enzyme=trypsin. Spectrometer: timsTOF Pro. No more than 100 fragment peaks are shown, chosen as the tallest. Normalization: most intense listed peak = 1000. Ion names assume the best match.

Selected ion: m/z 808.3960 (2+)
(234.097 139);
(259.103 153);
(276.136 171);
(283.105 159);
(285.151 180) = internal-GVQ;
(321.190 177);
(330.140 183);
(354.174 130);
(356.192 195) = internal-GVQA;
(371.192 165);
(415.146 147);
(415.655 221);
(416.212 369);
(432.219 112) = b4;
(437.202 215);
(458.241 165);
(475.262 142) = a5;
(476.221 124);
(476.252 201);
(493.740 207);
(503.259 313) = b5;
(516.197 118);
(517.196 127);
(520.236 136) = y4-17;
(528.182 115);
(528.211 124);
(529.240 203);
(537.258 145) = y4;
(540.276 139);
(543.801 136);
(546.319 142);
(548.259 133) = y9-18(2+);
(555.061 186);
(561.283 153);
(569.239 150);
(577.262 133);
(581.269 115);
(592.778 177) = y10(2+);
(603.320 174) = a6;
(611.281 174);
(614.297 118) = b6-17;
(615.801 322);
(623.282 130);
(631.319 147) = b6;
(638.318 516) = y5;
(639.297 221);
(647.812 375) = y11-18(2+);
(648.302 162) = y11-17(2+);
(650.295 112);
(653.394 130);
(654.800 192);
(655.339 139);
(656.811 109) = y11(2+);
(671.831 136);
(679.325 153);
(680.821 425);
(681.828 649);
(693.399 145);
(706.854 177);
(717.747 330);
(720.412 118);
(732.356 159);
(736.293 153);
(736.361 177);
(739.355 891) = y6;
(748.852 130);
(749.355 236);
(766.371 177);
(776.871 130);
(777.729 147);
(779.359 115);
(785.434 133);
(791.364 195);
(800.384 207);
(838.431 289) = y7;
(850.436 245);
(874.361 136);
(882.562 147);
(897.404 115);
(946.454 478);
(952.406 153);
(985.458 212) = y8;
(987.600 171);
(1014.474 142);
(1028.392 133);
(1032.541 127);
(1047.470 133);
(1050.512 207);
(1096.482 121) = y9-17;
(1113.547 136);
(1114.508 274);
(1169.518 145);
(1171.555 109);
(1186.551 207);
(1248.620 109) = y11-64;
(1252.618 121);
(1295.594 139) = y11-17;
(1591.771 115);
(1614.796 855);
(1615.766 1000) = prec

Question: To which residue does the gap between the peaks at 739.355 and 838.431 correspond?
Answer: The distance between the peaks is 99.076, which fits the residue mass of valine (V), 99.068.

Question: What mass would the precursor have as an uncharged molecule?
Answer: 1614.777 Da; that is (m/z − 1.00728) times 2.

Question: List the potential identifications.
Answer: FGVQAQM[Oxidation]VTTDFQK, 99%

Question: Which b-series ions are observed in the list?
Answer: b4, b5 and b6.

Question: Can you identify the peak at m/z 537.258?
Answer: Peak m/z 537.258 -> y4: the last 4 residues (DFQK), charge 1+.

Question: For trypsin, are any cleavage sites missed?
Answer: None were missed.